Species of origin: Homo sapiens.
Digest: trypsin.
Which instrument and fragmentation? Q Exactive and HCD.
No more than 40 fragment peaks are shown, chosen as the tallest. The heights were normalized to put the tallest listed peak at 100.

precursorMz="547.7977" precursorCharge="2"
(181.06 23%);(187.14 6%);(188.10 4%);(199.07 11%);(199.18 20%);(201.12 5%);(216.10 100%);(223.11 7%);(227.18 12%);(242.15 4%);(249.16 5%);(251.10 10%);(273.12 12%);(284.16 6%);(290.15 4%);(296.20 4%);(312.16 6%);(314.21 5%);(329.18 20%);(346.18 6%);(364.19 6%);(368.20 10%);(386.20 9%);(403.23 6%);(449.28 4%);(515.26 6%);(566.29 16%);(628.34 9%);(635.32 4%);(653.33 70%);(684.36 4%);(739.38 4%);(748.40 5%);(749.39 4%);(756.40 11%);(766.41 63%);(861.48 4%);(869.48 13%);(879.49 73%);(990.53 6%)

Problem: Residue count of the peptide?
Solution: Number of residues: 9.

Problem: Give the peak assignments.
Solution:
| m/z | ion |
|---|---|
| 188.10 | a2+ |
| 199.07 | b2-NH3+ |
| 199.18 | internal LL-CO |
| 201.12 | internal LS |
| 216.10 | b2+ |
| 223.11 | internal SY-CO |
| 227.18 | internal LL |
| 242.15 | internal QL |
| 251.10 | internal SY |
| 273.12 | y2-NH3+ |
| 290.15 | y2+ |
| 296.20 | internal LLS-H2O |
| 312.16 | b3-NH3+ |
| 314.21 | internal LLS |
| 329.18 | b3+ |
| 346.18 | internal LSY-H2O |
| 364.19 | internal LSY |
| 386.20 | y3-NH3+ |
| 403.23 | y3+ |
| 566.29 | y4+ |
| 653.33 | y5+ |
| 748.40 | y6-H2O+ |
| 749.39 | y6-NH3+ |
| 766.41 | y6+ |
| 861.48 | y7-H2O+ |
| 879.49 | y7+ |
| 990.53 | y8-NH3+ |

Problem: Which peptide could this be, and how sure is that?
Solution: SQLLSYIDR
Certainty: 99%

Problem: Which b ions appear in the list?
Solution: b2 and b3.

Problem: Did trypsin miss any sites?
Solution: Zero.

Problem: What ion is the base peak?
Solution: mz=216.10; ion=b2+; description=the first 2 residues (SQ), charge 1+